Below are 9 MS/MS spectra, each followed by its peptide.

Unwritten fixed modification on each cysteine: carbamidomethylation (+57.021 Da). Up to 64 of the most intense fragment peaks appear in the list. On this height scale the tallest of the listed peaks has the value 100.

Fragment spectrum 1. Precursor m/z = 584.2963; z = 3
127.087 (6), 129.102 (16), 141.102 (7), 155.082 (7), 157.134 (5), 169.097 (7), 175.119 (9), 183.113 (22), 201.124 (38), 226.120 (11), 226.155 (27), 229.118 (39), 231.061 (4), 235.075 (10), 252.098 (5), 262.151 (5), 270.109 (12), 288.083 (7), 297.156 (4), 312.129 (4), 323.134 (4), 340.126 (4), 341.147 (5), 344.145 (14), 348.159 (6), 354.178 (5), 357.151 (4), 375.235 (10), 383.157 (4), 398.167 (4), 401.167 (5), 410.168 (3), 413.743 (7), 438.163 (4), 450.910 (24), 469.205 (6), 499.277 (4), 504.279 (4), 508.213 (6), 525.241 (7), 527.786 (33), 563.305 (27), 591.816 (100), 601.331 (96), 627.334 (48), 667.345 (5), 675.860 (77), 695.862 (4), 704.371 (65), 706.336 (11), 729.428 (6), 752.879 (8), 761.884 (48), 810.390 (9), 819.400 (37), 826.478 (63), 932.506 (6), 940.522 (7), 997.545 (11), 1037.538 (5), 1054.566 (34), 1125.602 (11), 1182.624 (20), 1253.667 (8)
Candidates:
1. LDDGPAGAGGNPKPELSR, near certain
Formula: C73H119N23O27; Intensity explained: 86%; Cleavages seen: 17 of 17; Protein match: GM14292p (Dmel\CG11444, Q9W4J4); Taxon: Drosophila melanogaster
Annotated peaks: 591.82 (y12²⁺) | 601.33 (y5) | 675.86 (y14²⁺) | 704.37 (y15²⁺) | 826.48 (y7) | 627.33 (y13²⁺) | 761.88 (y16²⁺) | 229.12 (b2) | 201.12 (a2) | 819.40 (y17²⁺) | 1054.57 (y10) | 527.79 (y10²⁺) | 563.31 (y11²⁺) | 226.16 (internal-PK) | 1182.62 (y12) | 344.15 (b3) | 270.11 (internal-DGP) | 1125.60 (y11) | 226.12 (internal-GPA) | 997.55 (y9) | 375.24 (y3) | 175.12 (y1) | 810.39 (y17-H2O²⁺) | 1253.67 (y13) | 752.88 (y16-H2O²⁺) | 940.52 (y8) | 169.10 (internal-PA) | 288.08 (internal-DDG) | 155.08 (internal-GP) | 141.10 (internal-PA-CO) | 413.74 (y7²⁺) | 127.09 (internal-GP-CO) | 729.43 (y6) | 341.15 (internal-DGPA) | 354.18 (internal-PAGAG) | 1037.54 (y10-NH3) | 667.35 (y14-NH3²⁺) | 262.15 (y2) | 401.17 (b4) | 297.16 (internal-PAGA) | 231.06 (internal-DD) | 695.86 (y15-NH3²⁺) | 383.16 (b4-H2O) | 504.28 (y4) | 499.28 (y9²⁺)

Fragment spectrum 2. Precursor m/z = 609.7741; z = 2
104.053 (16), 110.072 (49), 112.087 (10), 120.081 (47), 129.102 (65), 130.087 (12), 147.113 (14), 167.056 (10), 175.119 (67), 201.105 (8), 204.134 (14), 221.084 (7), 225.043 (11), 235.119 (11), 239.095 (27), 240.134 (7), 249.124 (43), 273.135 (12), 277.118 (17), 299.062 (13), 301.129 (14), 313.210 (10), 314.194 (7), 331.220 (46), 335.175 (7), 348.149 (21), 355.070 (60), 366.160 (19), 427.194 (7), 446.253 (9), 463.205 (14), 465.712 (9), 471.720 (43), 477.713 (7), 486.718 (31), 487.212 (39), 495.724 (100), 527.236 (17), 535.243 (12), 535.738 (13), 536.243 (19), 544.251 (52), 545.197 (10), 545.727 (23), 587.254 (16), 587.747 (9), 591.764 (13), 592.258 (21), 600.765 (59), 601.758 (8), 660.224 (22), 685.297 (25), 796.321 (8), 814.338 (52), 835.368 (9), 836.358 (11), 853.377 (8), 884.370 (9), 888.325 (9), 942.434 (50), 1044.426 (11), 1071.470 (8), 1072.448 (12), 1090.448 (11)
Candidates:
1. MPHYEDDRR, very likely
Formula: C50H75N17O17S; Intensity explained: 47%; Cleavages seen: 6 of 8
Annotated peaks: 495.72 (y7²⁺) | 175.12 (y1) | 600.77 (precursor-H2O²⁺) | 544.25 (y8²⁺) | 110.07 (H immonium) | 331.22 (y2) | 487.21 (y7-NH3²⁺) | 486.72 (y7-H2O²⁺) | 348.15 (b3-H2O) | 366.16 (b3) | 104.05 (M immonium) | 301.13 (internal-HY) | 535.74 (y8-NH3²⁺) | 273.14 (internal-HY-CO) | 535.24 (y8-H2O²⁺) | 836.36 (y6-NH3) | 235.12 (internal-PH) | 1044.43 (b8) | 545.20 (internal-HYED) | 112.09 (R-NH3 immonium) | 313.21 (y2-H2O) | 446.25 (y3) | 835.37 (y6-H2O) | 888.33 (b7) | 853.38 (y6) | 201.11 (a2) | 427.19 (y6²⁺) | 314.19 (y2-NH3)

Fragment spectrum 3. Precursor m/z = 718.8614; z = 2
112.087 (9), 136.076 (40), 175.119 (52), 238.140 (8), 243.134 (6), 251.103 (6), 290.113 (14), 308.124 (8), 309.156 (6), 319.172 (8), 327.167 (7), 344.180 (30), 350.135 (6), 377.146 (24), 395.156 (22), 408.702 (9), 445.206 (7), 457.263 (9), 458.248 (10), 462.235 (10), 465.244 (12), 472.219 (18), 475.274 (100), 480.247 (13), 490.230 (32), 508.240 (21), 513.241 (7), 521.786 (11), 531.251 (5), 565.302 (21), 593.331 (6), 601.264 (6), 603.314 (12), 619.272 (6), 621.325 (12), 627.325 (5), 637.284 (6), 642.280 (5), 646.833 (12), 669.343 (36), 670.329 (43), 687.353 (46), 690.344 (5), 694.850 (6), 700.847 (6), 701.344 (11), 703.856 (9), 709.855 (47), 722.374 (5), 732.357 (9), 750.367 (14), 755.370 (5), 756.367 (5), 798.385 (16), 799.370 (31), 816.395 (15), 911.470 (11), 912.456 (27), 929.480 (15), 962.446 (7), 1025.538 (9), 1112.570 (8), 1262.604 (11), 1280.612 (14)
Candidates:
1. GSYSLIEPDGSRR, near certain
Formula: C60H97N19O22; Intensity explained: 84%; Cleavages seen: 9 of 12; Protein match: Cuticular protein 64Ad (Cpr64Ad, Q9VZF9); Taxon: Drosophila melanogaster
Annotated peaks: 475.27 (y4) | 175.12 (y1) | 709.86 (precursor-H2O²⁺) | 687.35 (y6) | 670.33 (y6-NH3) | 136.08 (Y immonium) | 669.34 (y6-H2O) | 490.23 (b5-H2O) | 799.37 (y7-NH3) | 344.18 (y6²⁺) | 912.46 (y8-NH3) | 377.15 (b4-H2O) | 395.16 (b4) | 565.30 (y10²⁺) | 508.24 (b5) | 798.39 (y7-H2O) | 816.40 (y7) | 929.48 (y8) | 750.37 (b7) | 290.11 (b3-H2O) | 480.25 (a5) | 465.24 (y8²⁺) | 621.33 (b6) | 646.83 (y11²⁺) | 603.31 (b6-H2O) | 1262.60 (b12) | 521.79 (y9²⁺) | 911.47 (y8-H2O) | 458.25 (y4-NH3) | 408.70 (y7²⁺) | 1025.54 (y9-NH3) | 732.36 (b7-H2O) | 457.26 (y4-H2O) | 112.09 (R-NH3 immonium) | 308.12 (b3) | 1112.57 (y10-NH3) | 513.24 (internal-PDGSR) | 962.45 (b9) | 593.33 (a6) | 251.10 (internal-SY) | 243.13 (internal-IE) | 690.34 (y12²⁺) | 722.37 (a7)

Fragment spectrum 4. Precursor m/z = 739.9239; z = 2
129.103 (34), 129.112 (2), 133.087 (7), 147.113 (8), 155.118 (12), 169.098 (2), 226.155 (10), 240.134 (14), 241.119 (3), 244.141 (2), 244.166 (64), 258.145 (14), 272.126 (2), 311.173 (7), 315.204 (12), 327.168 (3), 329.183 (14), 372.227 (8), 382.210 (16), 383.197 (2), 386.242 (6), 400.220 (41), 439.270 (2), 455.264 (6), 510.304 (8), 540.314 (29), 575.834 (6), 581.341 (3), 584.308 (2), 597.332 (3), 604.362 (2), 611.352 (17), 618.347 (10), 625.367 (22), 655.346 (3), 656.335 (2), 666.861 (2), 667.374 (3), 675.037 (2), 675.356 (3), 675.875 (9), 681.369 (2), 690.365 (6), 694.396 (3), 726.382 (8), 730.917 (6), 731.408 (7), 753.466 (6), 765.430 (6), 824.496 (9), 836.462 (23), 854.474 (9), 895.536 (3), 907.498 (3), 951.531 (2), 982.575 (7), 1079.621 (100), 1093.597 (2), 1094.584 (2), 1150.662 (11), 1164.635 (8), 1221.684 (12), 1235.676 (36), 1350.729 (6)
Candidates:
1. KEAAPSAAKPAAAAPK, near certain
Formula: C65H111N19O20; Intensity explained: 90%; Cleavages seen: 14 of 15; Protein match: IP17216p (RpL23a, A1A6X4); Taxon: Drosophila melanogaster
Annotated peaks: 1079.62 (y12) | 244.17 (y2) | 400.22 (b4) | 1235.68 (b14) | 129.10 (y1-H2O) | 540.31 (y12²⁺) | 836.46 (b9-H2O) | 625.37 (y7) | 611.35 (y14²⁺) | 382.21 (b4-H2O) | 258.15 (b2) | 240.13 (b2-H2O) | 329.18 (b3) | 315.20 (y3) | 1221.68 (y14) | 1150.66 (y13) | 618.35 (b14²⁺) | 226.16 (y2-H2O) | 824.50 (y9) | 675.88 (y15²⁺) | 854.47 (b9) | 372.23 (a4) | 1164.64 (b13) | 726.38 (b8) | 147.11 (y1) | 311.17 (b3-H2O) | 982.58 (y11) | 731.41 (precursor-NH3²⁺) | 575.83 (y13²⁺) | 386.24 (y4) | 730.92 (precursor-H2O²⁺) | 455.26 (internal-PSAAK) | 753.47 (y8) | 1350.73 (y15) | 327.17 (internal-AAPS) | 241.12 (b2-NH3) | 655.35 (b7) | 895.54 (y10) | 272.13 (internal-EAA) | 951.53 (b10) | 169.10 (internal-AP) | 584.31 (b6) | 666.86 (b15²⁺) | 1093.60 (b12) | 383.20 (b4-NH3)

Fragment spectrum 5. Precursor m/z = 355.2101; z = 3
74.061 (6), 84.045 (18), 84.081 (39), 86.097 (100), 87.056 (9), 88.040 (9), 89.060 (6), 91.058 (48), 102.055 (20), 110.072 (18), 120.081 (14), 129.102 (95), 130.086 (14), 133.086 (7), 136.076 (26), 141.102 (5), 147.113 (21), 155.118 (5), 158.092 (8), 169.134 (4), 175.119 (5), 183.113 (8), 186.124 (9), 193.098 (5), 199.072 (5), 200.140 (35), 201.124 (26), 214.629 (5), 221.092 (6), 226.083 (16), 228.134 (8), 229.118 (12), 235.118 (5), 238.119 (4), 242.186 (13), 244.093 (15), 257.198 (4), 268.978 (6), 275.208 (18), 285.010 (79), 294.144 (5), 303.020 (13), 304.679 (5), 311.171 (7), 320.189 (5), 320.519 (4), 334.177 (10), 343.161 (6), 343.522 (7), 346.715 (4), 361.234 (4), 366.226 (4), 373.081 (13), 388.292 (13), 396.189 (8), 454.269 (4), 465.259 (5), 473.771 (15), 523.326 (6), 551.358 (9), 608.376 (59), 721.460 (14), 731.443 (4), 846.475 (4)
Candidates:
1. VENIGYLKK, near certain
Formula: C49H82N12O14; Intensity explained: 55%; Cleavages seen: 7 of 8
Annotated peaks: 86.10 (L/I immonium) | 129.10 (y1-H2O) | 608.38 (y5) | 84.08 (K-NH3 immonium) | 201.12 (a2) | 136.08 (Y immonium) | 147.11 (y1) | 102.06 (E immonium) | 275.21 (y2) | 84.05 (E-H2O immonium) | 473.77 (y8-H2O²⁺) | 721.46 (y6) | 130.09 (y1-NH3) | 388.29 (y3) | 229.12 (b2) | 334.18 (internal-IGY) | 87.06 (N immonium) | 551.36 (y4) | 343.16 (b3) | 74.06 (y1²⁺) | 257.20 (y2-H2O) | 361.23 (y6²⁺)

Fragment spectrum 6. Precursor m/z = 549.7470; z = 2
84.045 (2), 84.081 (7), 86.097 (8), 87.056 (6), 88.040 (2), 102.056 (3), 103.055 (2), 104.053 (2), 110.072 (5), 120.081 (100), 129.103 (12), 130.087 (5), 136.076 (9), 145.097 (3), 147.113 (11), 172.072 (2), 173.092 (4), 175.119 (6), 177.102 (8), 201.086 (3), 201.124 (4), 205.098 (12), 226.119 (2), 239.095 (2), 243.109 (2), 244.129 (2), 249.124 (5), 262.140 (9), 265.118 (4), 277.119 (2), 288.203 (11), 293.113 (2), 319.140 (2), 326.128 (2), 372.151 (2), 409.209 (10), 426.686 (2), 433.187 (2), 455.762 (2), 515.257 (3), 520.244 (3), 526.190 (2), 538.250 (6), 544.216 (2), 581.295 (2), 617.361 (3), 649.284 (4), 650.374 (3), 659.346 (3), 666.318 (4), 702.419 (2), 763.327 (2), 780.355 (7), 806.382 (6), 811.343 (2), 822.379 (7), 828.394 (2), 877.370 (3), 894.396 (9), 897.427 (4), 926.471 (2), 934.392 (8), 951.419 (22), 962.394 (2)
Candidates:
1. FGNNQEFDK, near certain
Formula: C48H67N13O17; Intensity explained: 70%; Cleavages seen: 8 of 8; Protein match: Signal recognition particle subunit SRP72 (Srp72, Q5BHY9); Taxon: Drosophila melanogaster
Annotated peaks: 120.08 (F immonium) | 951.42 (y8) | 129.10 (y1-H2O) | 205.10 (b2) | 147.11 (y1) | 409.21 (y3) | 262.14 (y2) | 894.40 (y7) | 177.10 (a2) | 934.39 (y8-NH3) | 84.08 (K-NH3 immonium) | 780.36 (y6) | 538.25 (y4) | 87.06 (N immonium) | 130.09 (y1-NH3) | 249.12 (internal-EF-CO) | 649.28 (y5-NH3) | 102.06 (E immonium) | 877.37 (y7-NH3) | 520.24 (y4-H2O) | 319.14 (b3) | 277.12 (internal-EF) | 88.04 (D immonium) | 433.19 (b4) | 84.05 (E-H2O immonium) | 243.11 (internal-NQ) | 763.33 (y6-NH3) | 244.13 (y2-H2O) | 372.15 (internal-NQE) | 544.22 (b5-NH3) | 172.07 (internal-GN)

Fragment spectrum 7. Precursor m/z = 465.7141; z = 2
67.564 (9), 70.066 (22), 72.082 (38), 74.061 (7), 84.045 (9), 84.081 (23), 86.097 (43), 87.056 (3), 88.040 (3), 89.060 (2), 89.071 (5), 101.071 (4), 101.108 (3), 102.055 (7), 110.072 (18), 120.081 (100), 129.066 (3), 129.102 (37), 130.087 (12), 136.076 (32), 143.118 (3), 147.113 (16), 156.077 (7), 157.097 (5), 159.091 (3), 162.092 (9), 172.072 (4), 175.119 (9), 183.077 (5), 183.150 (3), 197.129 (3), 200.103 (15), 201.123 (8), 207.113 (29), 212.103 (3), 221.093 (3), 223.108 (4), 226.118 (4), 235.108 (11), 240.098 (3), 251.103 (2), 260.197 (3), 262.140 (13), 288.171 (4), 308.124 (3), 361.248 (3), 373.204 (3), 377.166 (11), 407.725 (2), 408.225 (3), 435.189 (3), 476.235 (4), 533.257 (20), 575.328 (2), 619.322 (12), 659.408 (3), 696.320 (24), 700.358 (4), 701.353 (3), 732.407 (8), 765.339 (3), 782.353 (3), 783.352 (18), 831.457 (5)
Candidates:
1. FSYGVDDK, near certain
Formula: C42H59N9O15; Intensity explained: 61%; Cleavages seen: 7 of 7
Annotated peaks: 120.08 (F immonium) | 72.08 (V immonium) | 129.10 (y1-H2O) | 136.08 (Y immonium) | 207.11 (a2) | 696.32 (y6) | 84.08 (K-NH3 immonium) | 533.26 (y5) | 783.35 (y7) | 147.11 (y1) | 262.14 (y2) | 130.09 (y1-NH3) | 377.17 (y3) | 235.11 (b2) | 157.10 (internal-GV) | 223.11 (internal-SY-CO) | 476.24 (y4) | 101.11 (K immonium) | 435.19 (internal-YGVD) | 221.09 (internal-YG) | 308.12 (internal-SYG) | 88.04 (D immonium) | 765.34 (y7-H2O) | 251.10 (internal-SY)

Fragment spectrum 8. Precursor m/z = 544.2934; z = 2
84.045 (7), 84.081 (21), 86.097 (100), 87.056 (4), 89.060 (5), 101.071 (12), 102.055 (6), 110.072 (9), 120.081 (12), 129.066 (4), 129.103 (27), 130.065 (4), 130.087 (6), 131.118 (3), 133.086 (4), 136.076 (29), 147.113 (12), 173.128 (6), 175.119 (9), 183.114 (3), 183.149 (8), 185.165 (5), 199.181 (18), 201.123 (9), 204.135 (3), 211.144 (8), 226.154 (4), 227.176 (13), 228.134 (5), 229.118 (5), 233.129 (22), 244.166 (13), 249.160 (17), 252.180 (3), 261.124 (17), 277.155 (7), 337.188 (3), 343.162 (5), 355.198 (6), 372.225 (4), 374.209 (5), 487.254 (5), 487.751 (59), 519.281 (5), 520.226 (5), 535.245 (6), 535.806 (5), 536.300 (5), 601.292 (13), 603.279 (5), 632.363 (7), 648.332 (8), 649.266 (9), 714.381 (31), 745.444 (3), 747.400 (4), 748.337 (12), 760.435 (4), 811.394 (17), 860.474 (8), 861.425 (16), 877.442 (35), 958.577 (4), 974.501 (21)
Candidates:
1. IPYLNDQPK, near certain
Formula: C50H78N12O15; Intensity explained: 68%; Cleavages seen: 8 of 8; Protein match: LD23647p (Dmel\CG5787, Q9VK59); Taxon: Drosophila melanogaster
Annotated peaks: 86.10 (L/I immonium) | 487.75 (y8²⁺) | 877.44 (y7) | 714.38 (y6) | 136.08 (Y immonium) | 129.10 (y1-H2O) | 233.13 (internal-PY-CO) | 974.50 (y8) | 84.08 (K-NH3 immonium) | 249.16 (internal-YL-CO) | 261.12 (internal-PY) | 244.17 (y2) | 601.29 (y5) | 147.11 (y1) | 101.07 (Q immonium) | 183.15 (a2) | 211.14 (b2) | 84.05 (Q-NH3 immonium) | 277.16 (internal-YL) | 355.20 (y3-NH3) | 130.09 (y1-NH3) | 603.28 (internal-PYLND) | 343.16 (internal-LND) | 374.21 (b3) | 487.25 (y4) | 228.13 (internal-LN) | 87.06 (N immonium) | 372.23 (y3) | 226.15 (y2-H2O)

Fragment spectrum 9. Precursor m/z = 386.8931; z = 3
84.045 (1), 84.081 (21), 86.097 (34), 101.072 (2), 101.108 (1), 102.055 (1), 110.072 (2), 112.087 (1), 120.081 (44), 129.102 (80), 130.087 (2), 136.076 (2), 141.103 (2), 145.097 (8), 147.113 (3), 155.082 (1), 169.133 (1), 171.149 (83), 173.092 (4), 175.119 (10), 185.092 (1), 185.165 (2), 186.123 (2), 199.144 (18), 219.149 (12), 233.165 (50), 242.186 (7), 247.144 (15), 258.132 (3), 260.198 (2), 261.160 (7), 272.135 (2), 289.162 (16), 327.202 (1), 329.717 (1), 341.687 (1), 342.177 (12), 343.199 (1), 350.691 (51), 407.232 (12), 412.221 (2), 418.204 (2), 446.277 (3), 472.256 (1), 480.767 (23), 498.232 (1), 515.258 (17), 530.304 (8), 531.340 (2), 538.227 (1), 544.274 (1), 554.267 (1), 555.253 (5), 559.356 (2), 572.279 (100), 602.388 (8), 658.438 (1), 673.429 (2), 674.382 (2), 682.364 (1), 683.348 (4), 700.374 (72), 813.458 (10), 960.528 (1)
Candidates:
1. VVFIKGPENR, near certain
Formula: C53H87N15O14; Intensity explained: 83%; Cleavages seen: 9 of 9
Annotated peaks: 572.28 (y5) | 171.15 (a2) | 700.37 (y6) | 350.69 (y6²⁺) | 233.17 (internal-FI-CO) | 120.08 (F immonium) | 86.10 (L/I immonium) | 480.77 (y8²⁺) | 84.08 (K-NH3 immonium) | 199.14 (b2) | 515.26 (y4) | 289.16 (y2) | 247.14 (internal-VF) | 219.15 (internal-VF-CO) | 407.23 (y7²⁺) | 342.18 (y6-NH3²⁺) | 175.12 (y1) | 813.46 (y7) | 530.30 (y9²⁺) | 242.19 (internal-IK) | 261.16 (internal-FI) | 555.25 (y5-NH3) | 683.35 (y6-NH3) | 258.13 (y4²⁺) | 446.28 (internal-FIKG) | 412.22 (internal-KGPE) | 272.14 (y2-NH3) | 418.20 (y3) | 186.12 (internal-KG) | 102.06 (E immonium) | 112.09 (R-NH3 immonium) | 84.05 (E-H2O immonium) | 155.08 (internal-GP) | 554.27 (y5-H2O) | 472.26 (y8-NH3²⁺) | 341.69 (y6-H2O²⁺) | 101.11 (K immonium) | 682.36 (y6-H2O) | 960.53 (y8) | 498.23 (y4-NH3)

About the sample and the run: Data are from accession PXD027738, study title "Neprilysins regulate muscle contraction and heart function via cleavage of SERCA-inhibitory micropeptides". This sample is of Drosophila melanogaster origin. Conditions of this sample: material: third instar larvae; genotype: mef2-Gal4 > UAS-Nep4A::roGFP (muscle overexpression of GFP-tagged Nep4); treatment: bait: Nep4A::roGFP; extract: anti-GFP pull-down, on-bead tryptic digest. Digestion protease: trypsin. Instrument of acquisition: Q Exactive.